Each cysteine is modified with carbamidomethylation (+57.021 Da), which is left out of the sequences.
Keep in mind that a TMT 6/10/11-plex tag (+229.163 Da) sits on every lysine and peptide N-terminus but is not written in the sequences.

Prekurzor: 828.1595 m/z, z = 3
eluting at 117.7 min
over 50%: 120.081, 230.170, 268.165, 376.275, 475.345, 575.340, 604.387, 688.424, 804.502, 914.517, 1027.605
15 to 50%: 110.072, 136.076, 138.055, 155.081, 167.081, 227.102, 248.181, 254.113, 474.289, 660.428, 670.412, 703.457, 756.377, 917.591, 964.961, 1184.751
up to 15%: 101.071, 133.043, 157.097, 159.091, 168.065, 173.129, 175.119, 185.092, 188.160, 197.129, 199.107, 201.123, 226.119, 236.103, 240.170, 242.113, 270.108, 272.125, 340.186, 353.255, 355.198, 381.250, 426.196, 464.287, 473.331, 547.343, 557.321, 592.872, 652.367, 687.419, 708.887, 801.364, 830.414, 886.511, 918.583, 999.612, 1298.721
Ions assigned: 688.424 b4 | 376.275 y1 | 230.170 intact tag | 604.387 y3 | 804.502 y5 | 575.340 b3 | 914.517 b6 | 1027.605 b7 | 120.081 F immonium | 475.345 y2 | 268.165 int PGL | 155.081 int PG | 167.081 int PS-H2O | 703.457 y4 | 227.102 int PE | 917.591 y6 | 670.412 b4-H2O | 660.428 a4 | 254.113 int PSS-H2O | 474.289 b2 | 1184.751 y9 | 185.092 int PS | 340.186 int IPE | 242.113 int SPG | 201.123 int TV | 999.612 a7 | 157.097 int PS-CO | 199.107 int PE-CO | 381.250 int PGLI | 547.343 a3 | 272.125 int PSS | 426.196 int PSSPG | 592.872 y9++ | 173.129 int TV-CO | 1298.721 b10 | 355.198 int SPGL
Best hit: PFTIPELPSSPGLITVEVK (prob. 99%)
Elemental formula: C111[13C]8H194N22[15N]2O32 | Calculated monoisotopic mass: 2481.4500 Da | Share of listed intensity explained: 77% | Cleavages seen: 12 of 18 | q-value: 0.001

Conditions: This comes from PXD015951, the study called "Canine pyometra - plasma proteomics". The material is from Canis lupus familiaris. Conditions of this sample: material: blood plasma. The digestion used trypsin. The mass spectrometer used for acquisition was Q Exactive Plus.